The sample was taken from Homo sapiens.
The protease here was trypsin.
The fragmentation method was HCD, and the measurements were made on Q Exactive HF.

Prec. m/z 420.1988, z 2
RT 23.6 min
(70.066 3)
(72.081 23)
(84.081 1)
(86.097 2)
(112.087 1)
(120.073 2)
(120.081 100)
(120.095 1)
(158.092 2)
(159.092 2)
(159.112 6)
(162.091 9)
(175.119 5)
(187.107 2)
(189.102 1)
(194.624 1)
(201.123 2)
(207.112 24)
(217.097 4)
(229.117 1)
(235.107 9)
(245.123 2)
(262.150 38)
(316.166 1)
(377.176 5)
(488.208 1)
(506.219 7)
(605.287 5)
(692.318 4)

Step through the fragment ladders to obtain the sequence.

Precursor record: m/z 420.1988 | charge 2+ | neutral mass 838.383 Da.

The y ladder begins at 19.018 (water plus a proton) and is read from the C-terminus:
y1 175.119: +156.101 = R
y2 262.150: +87.031 = S
y3 377.176: +115.026 = D
y4 506.219: +129.043 = E
y5 605.287: +99.068 = V
y6 692.318: +87.031 = S
Step from the final y ion to the whole peptide (MH+): 147.07 = F

The peptide that matches is FSVEDSR, with a calculated mass of 838.382 Da.

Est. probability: 0.99
Annotated peaks: [(120.08, "imm. F"), (262.15, "y2+"), (207.11, "a2+"), (72.08, "imm. V"), (235.11, "b2+"), (506.22, "y4+"), (159.11, "int SV-CO"), (377.18, "y3+"), (605.29, "y5+"), (175.12, "y1+"), (217.10, "b2-H2O+"), (692.32, "y6+"), (187.11, "int SV"), (245.12, "y2-NH3+"), (158.09, "y1-NH3+"), (201.12, "int VE-CO"), (229.12, "int VE"), (316.17, "b3-H2O+"), (112.09, "imm. R-NH3"), (488.21, "y4-H2O+")]